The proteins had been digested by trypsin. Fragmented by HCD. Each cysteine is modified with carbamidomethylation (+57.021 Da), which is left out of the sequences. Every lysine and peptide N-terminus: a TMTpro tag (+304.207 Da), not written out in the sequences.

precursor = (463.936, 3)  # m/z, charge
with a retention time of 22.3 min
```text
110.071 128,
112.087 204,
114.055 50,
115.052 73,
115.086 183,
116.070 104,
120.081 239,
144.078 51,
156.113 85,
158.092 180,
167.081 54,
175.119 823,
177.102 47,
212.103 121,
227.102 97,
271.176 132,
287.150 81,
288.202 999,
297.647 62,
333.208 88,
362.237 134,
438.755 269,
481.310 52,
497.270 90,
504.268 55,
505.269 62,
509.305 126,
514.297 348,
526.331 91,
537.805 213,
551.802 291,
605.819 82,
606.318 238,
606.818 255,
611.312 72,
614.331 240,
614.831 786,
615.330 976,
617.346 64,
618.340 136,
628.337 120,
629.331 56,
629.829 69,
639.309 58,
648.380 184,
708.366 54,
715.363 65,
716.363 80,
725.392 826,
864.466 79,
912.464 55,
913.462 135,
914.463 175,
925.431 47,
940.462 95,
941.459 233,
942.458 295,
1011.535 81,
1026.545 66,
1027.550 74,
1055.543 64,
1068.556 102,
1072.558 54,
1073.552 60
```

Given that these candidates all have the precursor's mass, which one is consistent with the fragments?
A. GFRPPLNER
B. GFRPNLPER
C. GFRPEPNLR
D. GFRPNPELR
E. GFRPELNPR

D, peptide GFRPNPELR. Looking at matched b and y ions, we get 6 for A, 8 for B, 8 for C, 10 for D and 6 for E.

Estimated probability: 0.99
Annotation:
| m/z | ion |
|---|---|
| 112.087 | Imm-R-NH3 |
| 120.081 | Imm-F |
| 158.092 | y1-NH3 |
| 175.119 | y1 |
| 212.103 | PN internal |
| 227.102 | PE internal |
| 271.176 | y2-NH3 |
| 288.202 | y2 |
| 333.208 | b3^2 |
| 362.237 | b1 |
| 438.755 | b5^2 |
| 481.310 | a2 |
| 497.270 | y4-NH3 |
| 509.305 | b2 |
| 514.297 | y4 |
| 551.802 | b7^2 |
| 611.312 | y5-NH3 |
| 628.337 | y5 |
| 648.380 | b3-NH3 |
| 708.366 | y6-NH3 |
| 725.392 | y6 |
| 864.466 | y7-NH3 |
| 1011.535 | y8-NH3 |